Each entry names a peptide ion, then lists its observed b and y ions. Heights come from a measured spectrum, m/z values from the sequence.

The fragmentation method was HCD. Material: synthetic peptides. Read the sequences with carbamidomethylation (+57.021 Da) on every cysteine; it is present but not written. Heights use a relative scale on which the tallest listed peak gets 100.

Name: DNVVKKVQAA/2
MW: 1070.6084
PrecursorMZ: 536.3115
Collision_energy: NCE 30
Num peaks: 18
161.092 12 y2
230.077 100 b2
289.151 7 y3
329.146 56 b3
372.242 4 y7(2+)
388.219 3 y4
421.777 22 y8(2+)
428.214 9 b4
456.269 8 b8(2+)
478.798 29 y9(2+)
491.788 7 b9(2+)
516.314 13 y5
644.409 42 y6
684.404 9 b6
743.477 53 y7
783.472 9 b7
842.546 9 y8
911.531 5 b8

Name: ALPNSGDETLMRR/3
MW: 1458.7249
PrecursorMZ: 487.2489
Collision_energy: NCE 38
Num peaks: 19
175.119 47 y1
185.128 15 b2
288.176 2 y4(2+)
331.220 2 y2
338.700 19 y5(2+)
403.221 58 y6(2+)
460.735 9 y7(2+)
462.261 3 y3
489.245 17 y8(2+)
532.761 62 y9(2+)
575.345 2 y4
589.783 100 y10(2+)
638.309 89 y11(2+)
643.314 2 b12(2+)
676.392 4 y5
805.435 5 y6
977.483 3 y8
1064.515 2 y9
1178.558 1 y10

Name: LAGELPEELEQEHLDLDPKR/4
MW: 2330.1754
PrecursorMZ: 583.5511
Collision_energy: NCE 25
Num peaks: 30
175.119 2 y1
185.128 17 b2
200.637 16 y3(2+)
242.150 3 b3
314.692 3 y5(2+)
371.193 14 b4
400.267 10 y3
484.277 8 b5
497.277 2 y8(2+)
498.263 3 y12(3+)
561.799 1 y9(2+)
581.329 1 b6
584.292 3 y14(3+)
616.643 100 y15(3+)
625.828 3 y10(2+)
628.378 2 y5
654.337 25 y16(3+)
690.349 8 y11(2+)
710.372 2 b7
716.359 8 y18(3+)
740.038 4 y19(3+)
743.405 2 y6
746.891 9 y12(2+)
811.413 9 y13(2+)
839.415 3 b8
856.489 1 y7
875.934 6 y14(2+)
924.460 46 y15(2+)
966.465 1 b17(2+)
981.002 4 y16(2+)